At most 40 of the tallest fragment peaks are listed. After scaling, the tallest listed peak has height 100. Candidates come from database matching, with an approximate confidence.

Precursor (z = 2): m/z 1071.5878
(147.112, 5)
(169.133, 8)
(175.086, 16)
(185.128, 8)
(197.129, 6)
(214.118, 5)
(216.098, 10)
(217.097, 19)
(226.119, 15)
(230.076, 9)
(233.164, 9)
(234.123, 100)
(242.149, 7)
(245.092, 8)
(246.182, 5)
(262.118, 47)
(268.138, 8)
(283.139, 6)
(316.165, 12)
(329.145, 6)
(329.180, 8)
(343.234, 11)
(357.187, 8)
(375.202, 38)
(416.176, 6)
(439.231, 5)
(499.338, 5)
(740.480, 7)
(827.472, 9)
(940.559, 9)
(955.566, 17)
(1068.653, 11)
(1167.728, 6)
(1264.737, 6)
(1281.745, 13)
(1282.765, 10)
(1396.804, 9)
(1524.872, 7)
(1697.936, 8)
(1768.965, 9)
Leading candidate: NFLAGDKDNVISQIQRPVK (confident, 99%)
Calculated monoisotopic mass: 2141.1593 Da
Explained intensity: 74%
Cleavages seen: 13 of 18
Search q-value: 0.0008
Order not shown by the fragments: N1-F2, A4-D6, S12-Q13, I14-Q15
Ions assigned: 147.112 (y1), 246.182 (y2), 343.234 (y3), 499.338 (y4), 740.480 (y6), 955.566 (y8), 1068.653 (y9), 1167.728 (y10), 1281.745 (y11), 1396.804 (y12), 1524.872 (y13), 262.118 (b2), 375.202 (b3), 1264.737 (y11-17), 245.092 (b2-17), 357.187 (b3-18), 234.123 (a2), 169.133 (int PV-28), 185.128 (int LA), 197.129 (int PV), 214.118 (int NV), 216.098 (int SQ), 230.076 (int DN), 242.149 (int QI), 329.145 (int DNV), 329.180 (int ISQ), 416.176 (int GDKD)

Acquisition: Enzymatic digestion was performed using trypsin. The peptide ions were fragmented by HCD.